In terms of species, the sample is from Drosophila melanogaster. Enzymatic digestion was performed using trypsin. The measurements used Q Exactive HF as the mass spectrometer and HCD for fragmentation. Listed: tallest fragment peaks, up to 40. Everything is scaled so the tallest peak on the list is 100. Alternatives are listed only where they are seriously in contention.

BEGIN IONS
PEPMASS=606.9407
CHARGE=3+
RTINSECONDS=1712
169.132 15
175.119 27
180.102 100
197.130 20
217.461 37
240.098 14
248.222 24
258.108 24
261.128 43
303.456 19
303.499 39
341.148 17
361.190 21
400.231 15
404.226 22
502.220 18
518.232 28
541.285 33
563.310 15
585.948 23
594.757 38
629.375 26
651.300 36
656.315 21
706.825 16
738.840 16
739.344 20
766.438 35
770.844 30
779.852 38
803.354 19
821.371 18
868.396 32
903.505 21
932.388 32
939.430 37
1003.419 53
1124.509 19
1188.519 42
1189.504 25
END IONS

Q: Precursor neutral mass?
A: Taking the proton mass 1.00728 off the m/z and then multiplying by 3 gives 1817.800 Da.

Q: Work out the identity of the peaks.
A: y1 +R at 175.119; y3 +TQ at 404.226; y4 +H at 541.285; y5 +D at 656.315; y6 +M[+15.9949] at 803.354; y7 +E at 932.388; y8 +A at 1003.419; y8^2 at 502.220; y10 +GQ at 1188.519; y10^2 at 594.757; y11^2 +L at 651.300; y13^2 +EQ at 779.852; b2 +IM[+15.9949] at 261.128; b4 +EQ at 518.232; y7-CH4SO at 868.396; y8-CH4SO at 939.430; y10-CH4SO at 1124.509; y12-NH3^2 at 706.825; y13-H2O^2 at 770.844; b2-CH4SO at 197.130; int EQ-H2O at 240.098; int EQ at 258.108

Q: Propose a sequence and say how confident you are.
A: IM[+15.9949]EQLGQAEM[+15.9949]DHTQR
Reliability: secure

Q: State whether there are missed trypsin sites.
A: No, none.

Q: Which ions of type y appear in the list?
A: y1, y3, y4, y5, y6, y7, y8, y10, y11 and y13.

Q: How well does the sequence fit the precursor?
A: The theoretical value, m/z 606.9418, yields a relative error of -1.8 ppm.

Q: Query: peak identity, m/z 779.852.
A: Assignment for m/z 779.852: y13^2, i.e. the last 13 residues (EQLGQAEMDHTQR), charge 2+.